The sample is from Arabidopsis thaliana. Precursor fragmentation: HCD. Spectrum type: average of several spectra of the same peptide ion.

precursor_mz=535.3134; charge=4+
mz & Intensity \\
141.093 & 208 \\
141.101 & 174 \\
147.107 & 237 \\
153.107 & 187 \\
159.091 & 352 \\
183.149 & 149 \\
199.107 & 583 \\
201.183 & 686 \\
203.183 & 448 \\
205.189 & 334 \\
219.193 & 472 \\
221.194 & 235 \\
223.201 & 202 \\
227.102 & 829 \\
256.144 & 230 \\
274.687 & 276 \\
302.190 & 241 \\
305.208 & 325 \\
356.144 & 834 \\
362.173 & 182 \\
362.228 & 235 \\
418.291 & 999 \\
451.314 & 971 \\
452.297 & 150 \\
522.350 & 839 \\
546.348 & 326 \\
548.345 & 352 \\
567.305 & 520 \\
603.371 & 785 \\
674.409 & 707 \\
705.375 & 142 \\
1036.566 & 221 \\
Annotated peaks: 451.314 y1; 522.350 y2; 418.291 b1; 546.348 b2; 603.371 b3; 674.409 b4; 356.144 int PEE; 362.173 int VFD; 305.208 cleaved tag
Possible peptides:
1) (itraq8)-IQGAVFDLPEEIAK(itraq8)	90%
PTMs: an iTRAQ 8-plex tag on the N-terminus and an iTRAQ 8-plex tag on K14 | Molecular formula: C84[13C]14H160N22[15N]2O28 | Monoisotopic mass: 2137.2244 Da | Backbone bonds with an ion: 6 of 13 | Protein: DEAD-box ATP-dependent RNA helicase 3, chloroplastic (RH3, Q8L7S8) | Residues: 596-609 | Organism: Arabidopsis thaliana | Residues the ladder does not order: V5-I12